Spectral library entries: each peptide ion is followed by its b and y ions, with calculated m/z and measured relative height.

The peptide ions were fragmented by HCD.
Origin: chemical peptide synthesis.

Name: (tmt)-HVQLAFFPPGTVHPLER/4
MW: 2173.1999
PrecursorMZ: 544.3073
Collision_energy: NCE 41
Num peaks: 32
175.119 240 y1
184.118 30 b1++
233.652 40 b2++
257.653 60 y4++
297.682 999 b3++
304.162 40 y2
326.182 60 y5++
335.854 20 y9+++
354.224 460 b4++
367.229 649 b1
389.742 190 b5++
417.246 70 y3
426.240 20 y7++
454.751 80 y8++
463.276 10 b6++
466.298 569 b2
503.277 450 y9++
514.298 639 y4
551.804 420 y10++
594.356 569 b3
651.357 330 y5
707.440 150 b4
750.426 100 y6
762.432 10 b12++
778.477 250 b5
851.473 70 y7
908.495 210 y8
925.546 100 b6
1005.548 509 y9
1072.614 20 b7
1102.600 120 y10
1249.669 10 y11

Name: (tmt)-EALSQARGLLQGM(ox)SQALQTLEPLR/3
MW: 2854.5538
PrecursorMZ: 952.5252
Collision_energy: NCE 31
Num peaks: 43
175.119 420 y1
359.213 290 b1
385.256 999 y3
430.250 160 b2
493.285 280 b7++
514.298 160 y4
521.796 60 b8++
543.334 210 b3
578.338 120 b9++
627.382 130 y5
630.366 90 b4
634.880 170 b10++
698.909 220 b11++
727.420 140 b12++
728.430 230 y6
758.425 120 b5
794.412 40 y14++
800.938 90 b13++
829.462 90 b6
844.454 100 b14++
856.489 230 y7
907.496 110 y16++
908.483 400 b15++
936.006 70 y17++
944.001 360 b16++
969.573 270 y8
985.563 50 b7
1000.543 210 b17++
1040.610 230 y9
1049.576 50 y19++
1064.573 220 b18++
1113.605 50 y20++
1115.097 140 b19++
1155.668 60 b9
1157.121 180 y21++
1168.668 180 y10
1171.639 100 b20++
1213.663 130 y22++
1236.160 539 b21++
1249.181 220 y23++
1255.700 200 y11
1268.752 70 b10
1459.757 80 y13

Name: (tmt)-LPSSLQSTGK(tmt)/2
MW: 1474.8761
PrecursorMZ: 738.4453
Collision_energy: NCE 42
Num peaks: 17
343.254 999 b1
376.276 200 y1
433.297 340 y2
440.307 30 b2
527.339 60 b3
534.345 210 y3
567.322 10 y9++
614.371 110 b4
621.377 320 y4
727.455 50 b5
749.435 110 y5
855.514 50 b6
862.520 40 y6
942.546 20 b7
949.552 50 y7
1036.584 40 y8
1133.636 190 y9

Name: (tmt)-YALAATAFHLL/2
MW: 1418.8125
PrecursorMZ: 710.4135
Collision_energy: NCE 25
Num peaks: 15
245.186 10 y2
382.245 180 y3
393.234 20 b1
464.271 20 b2
529.313 40 y4
577.355 30 b3
588.324 999 b9++
600.350 20 y5
644.866 769 b10++
648.392 20 b4
701.398 140 y6
719.429 40 b5
820.477 50 b6
891.514 140 b7
1038.582 330 b8

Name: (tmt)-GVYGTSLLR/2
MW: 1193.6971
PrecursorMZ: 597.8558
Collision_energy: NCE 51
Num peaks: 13
175.119 999 y1
287.192 639 b1
288.203 120 y2
386.260 749 b2
401.287 40 y3
488.319 50 y4
549.323 400 b3
589.367 20 y5
606.345 450 b4
646.388 50 y6
707.393 250 b5
794.425 120 b6
809.452 30 y7

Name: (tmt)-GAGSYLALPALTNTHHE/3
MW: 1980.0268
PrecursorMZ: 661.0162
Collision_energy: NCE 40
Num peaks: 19
148.060 10 y1
285.119 230 y2
287.192 20 b1
358.229 30 b2
415.250 30 b3
422.178 140 y3
426.204 30 y7++
502.282 290 b4
510.249 30 y9++
523.226 50 y4
637.269 30 y5
665.346 999 b5
738.317 90 y6
778.430 539 b6
849.467 460 b7
851.401 70 y7
922.438 60 y8
962.551 50 b8
1019.490 140 y9

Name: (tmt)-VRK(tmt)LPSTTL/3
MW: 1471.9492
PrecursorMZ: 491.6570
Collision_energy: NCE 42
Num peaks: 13
132.102 999 y1
233.150 930 y2
243.174 172 b2++
329.239 482 b1
421.802 207 b3++
478.344 379 b4++
485.340 344 b2
518.282 103 y5
526.871 207 b5++
570.387 551 b6++
572.866 69 y8++
620.911 276 b7++
671.435 138 b8++

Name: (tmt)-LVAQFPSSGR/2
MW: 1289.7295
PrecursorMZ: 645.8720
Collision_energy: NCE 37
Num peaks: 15
175.119 519 y1
232.140 100 y2
319.172 100 y3
343.254 909 b1
406.204 40 y4
442.323 509 b2
503.257 420 y5
513.360 480 b3
641.418 999 b4
650.326 210 y6
778.384 180 y7
788.487 589 b5
849.421 569 y8
948.490 789 y9
972.572 40 b7

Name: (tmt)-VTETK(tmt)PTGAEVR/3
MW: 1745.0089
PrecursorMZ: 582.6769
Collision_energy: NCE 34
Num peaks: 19
175.119 240 y1
274.187 809 y2
329.239 120 b1
430.286 20 b2
509.321 310 b5++
531.289 20 y5
543.827 30 y8++
559.329 90 b3
594.351 120 y9++
608.371 30 b7++
636.882 70 b8++
658.872 50 y10++
660.377 20 b4
672.400 180 b9++
709.396 190 y11++
729.389 130 y7
736.922 999 b10++
786.456 160 b11++
1316.737 20 y10